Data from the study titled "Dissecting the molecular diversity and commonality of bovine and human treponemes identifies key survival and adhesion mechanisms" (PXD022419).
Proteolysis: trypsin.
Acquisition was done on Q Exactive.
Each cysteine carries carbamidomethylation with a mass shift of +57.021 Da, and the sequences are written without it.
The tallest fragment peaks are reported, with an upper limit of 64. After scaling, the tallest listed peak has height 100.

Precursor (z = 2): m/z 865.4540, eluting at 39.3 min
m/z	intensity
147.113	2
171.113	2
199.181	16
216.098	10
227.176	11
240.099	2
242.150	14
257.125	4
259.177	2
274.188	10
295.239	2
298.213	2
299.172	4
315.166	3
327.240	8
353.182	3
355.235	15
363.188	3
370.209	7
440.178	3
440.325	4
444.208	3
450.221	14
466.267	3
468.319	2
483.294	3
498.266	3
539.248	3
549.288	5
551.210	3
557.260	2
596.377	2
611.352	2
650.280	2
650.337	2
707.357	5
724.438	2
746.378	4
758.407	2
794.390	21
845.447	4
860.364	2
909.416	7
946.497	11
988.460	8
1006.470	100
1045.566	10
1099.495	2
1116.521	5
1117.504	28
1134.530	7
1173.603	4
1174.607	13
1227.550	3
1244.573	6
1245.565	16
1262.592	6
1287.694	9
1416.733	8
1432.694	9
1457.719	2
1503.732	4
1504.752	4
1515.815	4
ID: IIAGLQQPDSGTVSSEK
Reliability: firm, 99%
Could also be: -
Modifications: none | Elemental formula: C73H124N20O28 | Calculated monoisotopic mass: 1728.8894 Da | Explained intensity: 71% | Bonds covered: 14 of 16 | Neutral mass: 1728.893 Da | Residues the ladder does not order: S15-E16
Peak labels:
mz,ion
1006.470,y10
1117.504,y11-NH3
794.390,y8
1245.565,y12-NH3
199.181,a2
355.235,b4
450.221,y4
242.150,internal-LQ
227.176,b2
1432.694,y14
988.460,y10-H2O
327.240,a4
1134.530,y11
370.209,internal-LQQ
909.416,y9
1262.592,y12
1244.573,y12-H2O
549.288,y5
1116.521,y11-H2O
707.357,y7
440.325,a5
257.125,internal-QQ
299.172,internal-GLQ
1503.732,y15
363.188,y3
298.213,b3
557.260,internal-PDSGTV
468.319,b5
650.337,y6
171.113,internal-GL
724.438,b7
596.377,b6
147.113,y1
Apparently also in the isolation window: SQVELEVTVNKDDVR (2+), giving b2 216.098, y2 274.188, b3 315.166, b4 444.208, y6 746.378, y7 845.447, y8 946.497, y9 1045.566, y10 1174.607, y11 1287.694, y12 1416.733, b13 1457.719